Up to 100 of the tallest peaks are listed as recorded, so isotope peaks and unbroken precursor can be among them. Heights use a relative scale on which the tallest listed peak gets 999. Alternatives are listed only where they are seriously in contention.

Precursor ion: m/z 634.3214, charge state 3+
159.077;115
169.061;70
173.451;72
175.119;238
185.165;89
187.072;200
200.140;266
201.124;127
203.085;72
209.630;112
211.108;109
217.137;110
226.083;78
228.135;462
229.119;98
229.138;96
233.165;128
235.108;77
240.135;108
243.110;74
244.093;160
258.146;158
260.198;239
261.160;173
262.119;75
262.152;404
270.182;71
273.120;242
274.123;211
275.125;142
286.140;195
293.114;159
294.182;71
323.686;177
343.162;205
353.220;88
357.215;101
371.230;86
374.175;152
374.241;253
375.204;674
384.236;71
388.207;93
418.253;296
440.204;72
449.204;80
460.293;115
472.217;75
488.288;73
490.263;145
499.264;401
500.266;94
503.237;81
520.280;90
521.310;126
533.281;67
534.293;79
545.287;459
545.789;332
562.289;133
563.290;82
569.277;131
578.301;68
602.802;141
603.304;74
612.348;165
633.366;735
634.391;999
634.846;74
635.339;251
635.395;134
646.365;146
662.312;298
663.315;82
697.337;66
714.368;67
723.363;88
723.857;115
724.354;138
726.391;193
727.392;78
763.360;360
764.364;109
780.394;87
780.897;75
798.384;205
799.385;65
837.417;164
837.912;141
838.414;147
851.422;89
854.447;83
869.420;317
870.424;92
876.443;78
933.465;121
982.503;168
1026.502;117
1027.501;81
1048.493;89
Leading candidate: VQDLNQNGLTGDIDSRR
Chance of being right: 0.99
Modifications: none
Molecular formula: C76H129N27O30
Theoretical neutral mass: 1899.9399 Da
Backbone bonds with an ion: 10 of 16
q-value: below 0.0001
From protein: Outer membrane protein transport protein, Ompp1/FadL/TodX family (HMPREF0397_0080, D5RA45)
Measured neutral mass: 1899.942 Da
Labelled peaks:
175.119  y1
418.253  y3
209.630  y3^2
533.281  y4
646.365  y5
323.686  y5^2
545.287  y10^2
723.363  y13^2
837.417  y15^2
228.135  b2
343.162  b3
869.420  b8
982.503  b9
211.108  b2-NH3
200.140  a2
286.140  internal-GDI
229.138  b2 iso1
545.789  y10^2 iso1
837.912  y15^2 iso1
838.414  y15^2 iso2
870.424  b8 iso1

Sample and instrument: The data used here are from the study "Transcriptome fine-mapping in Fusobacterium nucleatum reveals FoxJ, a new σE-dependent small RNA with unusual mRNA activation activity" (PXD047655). Species: Fusobacterium nucleatum subsp. nucleatum ATCC 23726. The sample: strain: ATCC 23726; material: cells; genome: NZ_CP028109.1. Digestion protease: trypsin. Note that the data were acquired on Orbitrap Fusion with HCD fragmentation.